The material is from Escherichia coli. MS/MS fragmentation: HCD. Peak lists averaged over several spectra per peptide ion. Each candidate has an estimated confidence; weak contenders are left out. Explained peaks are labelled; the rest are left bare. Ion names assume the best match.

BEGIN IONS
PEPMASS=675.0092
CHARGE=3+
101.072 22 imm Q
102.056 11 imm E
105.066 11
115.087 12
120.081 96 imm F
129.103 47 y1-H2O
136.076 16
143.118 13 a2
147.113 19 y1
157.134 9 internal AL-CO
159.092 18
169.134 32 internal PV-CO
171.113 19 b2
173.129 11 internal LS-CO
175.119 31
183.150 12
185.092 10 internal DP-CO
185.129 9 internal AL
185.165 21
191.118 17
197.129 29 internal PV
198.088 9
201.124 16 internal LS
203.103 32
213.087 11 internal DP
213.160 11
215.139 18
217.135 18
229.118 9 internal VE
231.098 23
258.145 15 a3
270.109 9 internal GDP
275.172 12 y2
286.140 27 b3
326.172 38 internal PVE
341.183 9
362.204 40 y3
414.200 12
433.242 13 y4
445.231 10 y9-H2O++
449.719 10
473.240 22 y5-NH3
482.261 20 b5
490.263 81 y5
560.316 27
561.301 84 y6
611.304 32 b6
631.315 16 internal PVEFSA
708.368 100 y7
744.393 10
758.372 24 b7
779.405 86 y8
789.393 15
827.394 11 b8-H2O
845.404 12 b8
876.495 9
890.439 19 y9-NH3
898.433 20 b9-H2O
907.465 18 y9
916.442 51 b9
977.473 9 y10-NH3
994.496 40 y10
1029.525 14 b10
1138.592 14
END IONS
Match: LGDPVEFSALSQAFAGASQK
Probability: 99%
Competing matches: none close
Modified residues: none
Calculated monoisotopic mass: 2022.0058 Da
Share of listed intensity explained: 77%
Cleavages seen: 17 of 19
Order not fixed by the main ion series: L1-G2, P4-V5